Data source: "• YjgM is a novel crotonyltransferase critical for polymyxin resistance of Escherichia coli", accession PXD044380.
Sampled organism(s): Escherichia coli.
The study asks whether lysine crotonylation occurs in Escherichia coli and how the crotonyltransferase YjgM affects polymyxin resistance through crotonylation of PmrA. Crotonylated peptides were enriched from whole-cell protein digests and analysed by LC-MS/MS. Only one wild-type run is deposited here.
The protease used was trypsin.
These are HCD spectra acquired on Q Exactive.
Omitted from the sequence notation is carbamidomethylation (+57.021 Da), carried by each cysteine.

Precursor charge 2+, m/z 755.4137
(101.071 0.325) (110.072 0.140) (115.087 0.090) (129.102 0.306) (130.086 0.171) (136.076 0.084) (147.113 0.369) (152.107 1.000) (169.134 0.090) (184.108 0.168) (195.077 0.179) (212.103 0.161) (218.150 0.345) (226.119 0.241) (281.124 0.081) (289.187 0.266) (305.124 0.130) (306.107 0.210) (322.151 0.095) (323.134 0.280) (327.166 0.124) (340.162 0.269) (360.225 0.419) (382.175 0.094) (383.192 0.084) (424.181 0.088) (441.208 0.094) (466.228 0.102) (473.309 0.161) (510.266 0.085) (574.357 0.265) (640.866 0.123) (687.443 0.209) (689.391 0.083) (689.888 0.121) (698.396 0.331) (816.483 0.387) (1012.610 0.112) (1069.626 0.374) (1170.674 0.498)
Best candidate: NPQTGK[Crotonyl]EITIAAAK [almost certain, 99%]
Modified residues: crotonylation on K6
Chemical formula: C66H112N18O22
Calculated mass: 1508.8199 Da
Intensity explained: 77%
Backbone bonds with an ion: 13 of 13
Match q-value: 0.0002
Protein: DNA-binding protein HU-beta (hupB, P0ACF6)
Protein's organism: Escherichia coli
Explained peaks: 101.071 -> imm(Q), 129.102 -> y1-18, 130.086 -> y1-17, 147.113 -> y1, 184.108 -> a2, 195.077 -> b2-17, 212.103 -> b2, 218.150 -> y2, 226.119 -> PQ internal, 289.187 -> y3, 322.151 -> b3-18, 323.134 -> b3-17, 327.166 -> PQT internal, 340.162 -> b3, 360.225 -> y4, 383.192 -> GK[Crotonyl]E internal, 424.181 -> b4-17, 441.208 -> b4, 473.309 -> y5, 510.266 -> b9-18^2, 574.357 -> y6, 640.866 -> y12-18^2, 687.443 -> y7, 689.391 -> y13-18^2, 689.888 -> y13-17^2, 698.396 -> y13^2, 816.483 -> y8, 1012.610 -> y9, 1069.626 -> y10, 1170.674 -> y11